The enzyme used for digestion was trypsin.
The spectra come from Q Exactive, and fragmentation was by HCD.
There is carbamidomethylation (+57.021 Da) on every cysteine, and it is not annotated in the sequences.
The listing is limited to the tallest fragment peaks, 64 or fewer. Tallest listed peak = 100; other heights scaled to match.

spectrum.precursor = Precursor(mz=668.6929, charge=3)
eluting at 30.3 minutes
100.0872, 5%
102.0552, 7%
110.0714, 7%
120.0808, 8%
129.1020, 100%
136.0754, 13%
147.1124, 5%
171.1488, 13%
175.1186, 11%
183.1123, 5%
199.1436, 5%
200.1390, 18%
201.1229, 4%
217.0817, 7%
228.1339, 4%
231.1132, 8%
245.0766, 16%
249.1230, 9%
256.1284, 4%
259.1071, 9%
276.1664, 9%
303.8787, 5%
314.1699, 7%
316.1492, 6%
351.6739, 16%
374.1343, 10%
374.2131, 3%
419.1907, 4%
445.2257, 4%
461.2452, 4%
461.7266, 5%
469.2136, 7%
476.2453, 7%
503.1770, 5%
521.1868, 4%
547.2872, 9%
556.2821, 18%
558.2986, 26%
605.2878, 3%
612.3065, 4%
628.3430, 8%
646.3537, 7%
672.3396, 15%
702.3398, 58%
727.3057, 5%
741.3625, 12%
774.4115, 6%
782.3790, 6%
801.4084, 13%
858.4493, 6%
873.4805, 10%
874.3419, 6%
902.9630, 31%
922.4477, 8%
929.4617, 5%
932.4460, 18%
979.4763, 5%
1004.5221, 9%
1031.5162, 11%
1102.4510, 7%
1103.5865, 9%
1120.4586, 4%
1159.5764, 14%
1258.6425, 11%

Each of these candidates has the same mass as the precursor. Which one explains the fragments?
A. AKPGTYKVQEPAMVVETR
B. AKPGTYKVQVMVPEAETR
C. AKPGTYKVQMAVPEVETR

B, peptide AKPGTYKVQVMVPEAETR. Matched b and y ions stand at 8 for A, 14 for B and 8 for C.

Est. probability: 99%
Fragment matches: 702.3398 [y6], 902.9630 [y16++], 200.1390 [b2], 932.4460 [y8], 351.6739 [y6++], 1159.5764 [y10], 801.4084 [y7], 136.0754 [imm Y], 1258.6425 [y11], 175.1186 [y1], 1031.5162 [y9], 547.2872 [int. PGTYK], 276.1664 [y2], 476.2453 [y4], 102.0552 [imm E], 646.3537 [int. PGTYKV], 183.1123 [b2-NH3], 228.1339 [b5++], 256.1284 [int. PGT], 419.1907 [int. PGTY], 605.2878 [y5]